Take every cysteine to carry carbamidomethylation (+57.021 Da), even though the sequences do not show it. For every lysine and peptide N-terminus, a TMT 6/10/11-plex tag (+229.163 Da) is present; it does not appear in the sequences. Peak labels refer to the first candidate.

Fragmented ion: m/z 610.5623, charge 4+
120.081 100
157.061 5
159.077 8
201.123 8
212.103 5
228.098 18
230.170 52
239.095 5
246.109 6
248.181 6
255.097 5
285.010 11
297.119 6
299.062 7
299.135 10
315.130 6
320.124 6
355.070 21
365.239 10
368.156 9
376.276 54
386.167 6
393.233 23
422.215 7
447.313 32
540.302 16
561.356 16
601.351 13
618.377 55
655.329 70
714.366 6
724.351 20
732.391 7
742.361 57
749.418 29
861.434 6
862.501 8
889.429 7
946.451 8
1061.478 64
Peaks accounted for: 376.276 (y1 +K); 447.313 (y2 +A); 561.356 (y3 +N); 618.377 (y4 +G); 749.418 (y5 +M); 862.501 (y6 +I); 393.233 (b1 +Y); 540.302 (b2 +F); 655.329 (b3 +D); 742.361 (b4 +S); 889.429 (b5 +F); 946.451 (b6 +G); 1061.478 (b7 +D); 601.351 (y4-NH3); 732.391 (y5-NH3); 724.351 (b4-H2O); 365.239 (a1); 714.366 (a4); 861.434 (a5); 159.077 (int(SA)); 201.123 (int(LS)); 228.098 (int(SSA-H2O)); 246.109 (int(SSA)); 320.124 (int(FGD)); 120.081 (Imm-F); 230.170 (whole tag)
Sequence: YFDSFGDLSSASAIMGNAK - firm
Mods: only the fixed ones; Chemical formula: C103[13C]8H169N23[15N]2O34S; Calculated mass: 2438.2194 Da; Mass error: +0.3 ppm; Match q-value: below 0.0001; Stretches of unproven order: L8-A13

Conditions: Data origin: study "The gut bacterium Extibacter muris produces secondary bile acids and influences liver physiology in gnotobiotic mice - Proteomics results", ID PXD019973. Sample source (organism): Mus musculus. Recorded for this sample: material: liver. Protease for the digest: trypsin. Measured on Q Exactive HF.